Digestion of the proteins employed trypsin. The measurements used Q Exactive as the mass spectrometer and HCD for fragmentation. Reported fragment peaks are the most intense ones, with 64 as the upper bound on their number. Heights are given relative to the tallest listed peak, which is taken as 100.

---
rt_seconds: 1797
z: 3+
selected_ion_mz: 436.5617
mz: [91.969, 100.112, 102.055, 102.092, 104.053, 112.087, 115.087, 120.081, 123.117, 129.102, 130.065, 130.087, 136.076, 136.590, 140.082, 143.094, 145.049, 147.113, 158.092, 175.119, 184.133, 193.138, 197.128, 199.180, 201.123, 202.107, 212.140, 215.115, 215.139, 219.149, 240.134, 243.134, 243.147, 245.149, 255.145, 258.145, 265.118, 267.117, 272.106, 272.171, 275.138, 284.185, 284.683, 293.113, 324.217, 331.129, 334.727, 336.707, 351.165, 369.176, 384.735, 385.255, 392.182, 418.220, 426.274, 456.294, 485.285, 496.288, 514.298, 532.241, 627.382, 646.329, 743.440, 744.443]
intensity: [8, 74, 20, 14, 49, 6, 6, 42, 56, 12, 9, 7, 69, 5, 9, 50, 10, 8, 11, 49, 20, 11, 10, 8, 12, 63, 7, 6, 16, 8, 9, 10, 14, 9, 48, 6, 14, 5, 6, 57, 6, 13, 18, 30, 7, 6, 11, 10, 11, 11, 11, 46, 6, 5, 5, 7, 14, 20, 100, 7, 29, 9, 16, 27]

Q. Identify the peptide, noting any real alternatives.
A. YEVGTMIEIPR, 99%

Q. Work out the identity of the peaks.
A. {"y1": 175.12, "y2": 272.17, "y2^2+": 136.59, "y3": 385.26, "y4": 514.30, "y5": 627.38, "b2": 293.11, "b3": 392.18, "y1-NH3": 158.09, "y2-NH3": 255.15, "y4-H2O": 496.29, "b5-H2O": 532.24, "a2": 265.12, "internal IE-CO": 215.14, "internal VGT-H2O": 240.13, "internal IE": 243.13, "internal VGT": 258.15, "immonium E": 102.06, "immonium M": 104.05, "immonium R-NH3": 112.09, "immonium Y": 136.08}

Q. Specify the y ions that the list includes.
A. y1, y2, y3, y4 and y5.

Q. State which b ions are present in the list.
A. b2 and b3.